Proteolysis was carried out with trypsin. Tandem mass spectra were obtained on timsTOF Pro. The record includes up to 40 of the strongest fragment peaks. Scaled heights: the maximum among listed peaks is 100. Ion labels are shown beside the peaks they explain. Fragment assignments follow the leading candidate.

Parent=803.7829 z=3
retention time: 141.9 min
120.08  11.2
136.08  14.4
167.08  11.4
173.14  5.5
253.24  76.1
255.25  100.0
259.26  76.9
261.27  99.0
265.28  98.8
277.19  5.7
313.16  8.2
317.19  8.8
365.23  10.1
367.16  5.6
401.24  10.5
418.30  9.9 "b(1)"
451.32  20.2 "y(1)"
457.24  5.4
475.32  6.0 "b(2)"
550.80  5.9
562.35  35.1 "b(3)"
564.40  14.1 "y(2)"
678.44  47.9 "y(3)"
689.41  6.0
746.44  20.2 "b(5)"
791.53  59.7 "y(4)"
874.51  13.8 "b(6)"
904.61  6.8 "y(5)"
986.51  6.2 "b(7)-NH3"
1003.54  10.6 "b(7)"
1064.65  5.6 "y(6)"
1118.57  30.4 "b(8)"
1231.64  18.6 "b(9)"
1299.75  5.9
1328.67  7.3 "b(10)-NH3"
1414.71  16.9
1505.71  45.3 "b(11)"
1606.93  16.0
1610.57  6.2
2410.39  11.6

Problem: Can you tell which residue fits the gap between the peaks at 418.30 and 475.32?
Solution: The two peaks differ by 57.02; this matches glycine (G), residue mass 57.02.

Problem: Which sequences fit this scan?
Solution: (tmtpro)-LGSPSQEDLNC(cam)IINLK(tmtpro), 99%

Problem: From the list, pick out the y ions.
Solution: y1, y2, y3, y4, y5 and y6.

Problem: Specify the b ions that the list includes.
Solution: b1, b2, b3, b5, b6, b7, b8, b9 and b11.